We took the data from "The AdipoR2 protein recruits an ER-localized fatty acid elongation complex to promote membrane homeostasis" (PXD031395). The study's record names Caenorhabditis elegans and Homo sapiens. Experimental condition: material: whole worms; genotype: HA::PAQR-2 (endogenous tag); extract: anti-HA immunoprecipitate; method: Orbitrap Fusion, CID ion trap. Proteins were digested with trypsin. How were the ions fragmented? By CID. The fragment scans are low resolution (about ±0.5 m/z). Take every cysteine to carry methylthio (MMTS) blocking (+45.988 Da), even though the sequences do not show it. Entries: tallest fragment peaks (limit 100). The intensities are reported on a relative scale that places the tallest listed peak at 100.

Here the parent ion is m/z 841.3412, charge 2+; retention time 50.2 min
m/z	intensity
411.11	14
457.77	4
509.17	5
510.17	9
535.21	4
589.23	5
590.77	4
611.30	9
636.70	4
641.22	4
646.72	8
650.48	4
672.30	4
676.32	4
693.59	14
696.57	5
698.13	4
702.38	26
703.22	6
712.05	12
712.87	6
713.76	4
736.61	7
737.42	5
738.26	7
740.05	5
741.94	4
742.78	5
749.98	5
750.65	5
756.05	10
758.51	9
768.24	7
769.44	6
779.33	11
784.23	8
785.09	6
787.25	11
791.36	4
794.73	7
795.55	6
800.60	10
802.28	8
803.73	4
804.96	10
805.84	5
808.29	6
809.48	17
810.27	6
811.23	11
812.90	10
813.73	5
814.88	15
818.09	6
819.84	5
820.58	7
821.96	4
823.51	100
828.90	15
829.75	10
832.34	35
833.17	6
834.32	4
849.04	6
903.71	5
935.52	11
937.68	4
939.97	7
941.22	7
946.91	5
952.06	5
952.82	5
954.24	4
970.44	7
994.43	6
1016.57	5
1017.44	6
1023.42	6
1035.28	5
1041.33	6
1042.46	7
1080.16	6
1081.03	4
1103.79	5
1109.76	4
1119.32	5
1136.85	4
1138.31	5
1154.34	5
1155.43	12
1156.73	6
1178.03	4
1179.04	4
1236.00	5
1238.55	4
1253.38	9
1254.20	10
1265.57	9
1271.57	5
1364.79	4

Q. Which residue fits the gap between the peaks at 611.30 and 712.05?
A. The residue mass of threonine (T) is 101.05, which matches the gap of 100.75.

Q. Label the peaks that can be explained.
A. y3 411.11; y4 510.17; y5 611.30; y6 712.05; y7 811.23; y9 1041.33; y10 1155.43; y12 2+ 702.38; y13 2+ 784.23; b5 641.22; b8 970.44; b11 1271.57; y9-H2O 1023.42; b4-H2O 509.17; b10-H2O 1154.34; b11-H2O 1253.38; precursor-H2O 2+ 832.34; y6 isotope 712.87

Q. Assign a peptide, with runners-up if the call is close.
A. DYTM[+15.9949]NTEVTTVCDK
P(correct): 0.99

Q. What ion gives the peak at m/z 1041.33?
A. m/z 1041.33: y9, the last 9 residues (TEVTTVCDK), charge 1+.

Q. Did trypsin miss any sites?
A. There are none.